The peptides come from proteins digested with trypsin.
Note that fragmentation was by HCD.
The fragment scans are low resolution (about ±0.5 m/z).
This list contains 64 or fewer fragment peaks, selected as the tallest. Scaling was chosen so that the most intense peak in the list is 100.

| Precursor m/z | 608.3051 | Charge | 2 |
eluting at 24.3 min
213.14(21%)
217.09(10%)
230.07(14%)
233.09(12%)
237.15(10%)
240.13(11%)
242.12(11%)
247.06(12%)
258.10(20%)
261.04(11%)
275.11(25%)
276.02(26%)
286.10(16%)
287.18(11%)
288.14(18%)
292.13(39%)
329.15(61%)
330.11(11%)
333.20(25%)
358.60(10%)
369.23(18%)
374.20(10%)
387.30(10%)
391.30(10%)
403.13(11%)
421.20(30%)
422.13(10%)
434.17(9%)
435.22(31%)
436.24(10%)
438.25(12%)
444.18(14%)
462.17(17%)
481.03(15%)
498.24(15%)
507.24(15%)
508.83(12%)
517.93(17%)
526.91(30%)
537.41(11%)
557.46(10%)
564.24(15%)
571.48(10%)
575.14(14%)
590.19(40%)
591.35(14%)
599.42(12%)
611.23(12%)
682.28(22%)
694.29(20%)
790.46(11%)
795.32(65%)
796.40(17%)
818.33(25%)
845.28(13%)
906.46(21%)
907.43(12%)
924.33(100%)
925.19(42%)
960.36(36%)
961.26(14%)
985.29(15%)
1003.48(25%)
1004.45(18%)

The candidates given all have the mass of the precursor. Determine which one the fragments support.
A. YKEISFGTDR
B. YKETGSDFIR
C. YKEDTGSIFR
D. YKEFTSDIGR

Choice B (YKETGSDFIR). Matched b and y ions per candidate: 7 for A, 10 for B, 8 for C and 6 for D.

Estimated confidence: 0.99
Assignments:
y8 924.33
y7 795.32
y8 isotope 925.19
b2 292.13
y3 435.22
y9^2 526.91
b3 421.20
b2-NH3 275.11
y6 694.29
y2 288.14
y7 isotope 796.40
p-H2O^2 599.42
b3-H2O 403.13
y3 isotope 436.24
b3 isotope 422.13